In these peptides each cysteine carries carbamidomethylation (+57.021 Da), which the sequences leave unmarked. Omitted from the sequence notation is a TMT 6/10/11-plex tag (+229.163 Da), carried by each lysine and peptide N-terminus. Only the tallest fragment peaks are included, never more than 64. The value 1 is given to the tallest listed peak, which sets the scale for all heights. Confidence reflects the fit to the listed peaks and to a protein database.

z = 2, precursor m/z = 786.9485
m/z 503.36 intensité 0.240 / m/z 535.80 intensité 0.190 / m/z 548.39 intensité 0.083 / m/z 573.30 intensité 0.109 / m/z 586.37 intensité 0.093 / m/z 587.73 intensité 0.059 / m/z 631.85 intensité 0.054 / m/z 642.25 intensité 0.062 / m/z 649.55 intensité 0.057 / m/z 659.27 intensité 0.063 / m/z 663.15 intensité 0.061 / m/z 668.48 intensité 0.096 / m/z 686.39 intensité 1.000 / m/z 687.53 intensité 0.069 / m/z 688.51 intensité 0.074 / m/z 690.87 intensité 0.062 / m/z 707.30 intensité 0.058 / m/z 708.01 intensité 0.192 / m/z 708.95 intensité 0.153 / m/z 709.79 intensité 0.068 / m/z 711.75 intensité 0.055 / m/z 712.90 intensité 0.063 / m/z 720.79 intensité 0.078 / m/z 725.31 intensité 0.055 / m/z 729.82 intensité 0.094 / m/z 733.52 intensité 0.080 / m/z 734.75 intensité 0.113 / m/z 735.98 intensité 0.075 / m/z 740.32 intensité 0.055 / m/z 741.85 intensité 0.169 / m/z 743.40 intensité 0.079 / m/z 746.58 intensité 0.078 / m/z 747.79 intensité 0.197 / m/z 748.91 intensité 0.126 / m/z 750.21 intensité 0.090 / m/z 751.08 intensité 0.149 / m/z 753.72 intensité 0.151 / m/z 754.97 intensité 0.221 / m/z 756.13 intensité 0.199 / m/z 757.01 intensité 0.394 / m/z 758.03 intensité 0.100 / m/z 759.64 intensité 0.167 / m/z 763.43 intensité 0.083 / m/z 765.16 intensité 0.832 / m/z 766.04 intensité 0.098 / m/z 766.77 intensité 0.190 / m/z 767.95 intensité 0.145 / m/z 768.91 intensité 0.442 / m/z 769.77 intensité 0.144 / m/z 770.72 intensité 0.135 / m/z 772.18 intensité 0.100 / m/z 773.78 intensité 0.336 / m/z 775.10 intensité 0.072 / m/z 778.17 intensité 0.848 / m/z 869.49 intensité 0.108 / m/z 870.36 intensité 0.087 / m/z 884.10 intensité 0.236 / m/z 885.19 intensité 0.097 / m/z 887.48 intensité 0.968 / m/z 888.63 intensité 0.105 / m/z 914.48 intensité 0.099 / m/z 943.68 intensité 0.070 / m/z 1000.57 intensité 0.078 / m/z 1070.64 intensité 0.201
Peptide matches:
1. GTDRLDLPVTTR (high, 99%)
Explained intensity: 37%
Bond coverage: 4 of 11
Source protein: Rho guanine nucleotide exchange factor 2 (ARHGEF2, Q92974)
Protein's organism: Homo sapiens
Neutral mass: 1571.882 Da
Order not fixed by the main ion series: G1-D3, L5-D6, P8-R12
Labelled peaks: 573.30 y5, 686.39 y6, 914.48 y8, 1070.64 y9, 535.80 y9^2, 503.36 b3, 659.27 b4, 887.48 b6, 1000.57 b7, 642.25 b4-NH3, 869.49 b6-H2O, 778.17 precursor-H2O^2, 687.53 y6 13C, 888.63 b6 13C

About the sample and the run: The origin of the sample is Homo sapiens. Recorded for this sample: fraction: 18. The digesting enzyme was trypsin. Spectra from Orbitrap Fusion Lumos, fragmentation method CID. Low-resolution MS/MS; allow 0.5 m/z on fragment masses.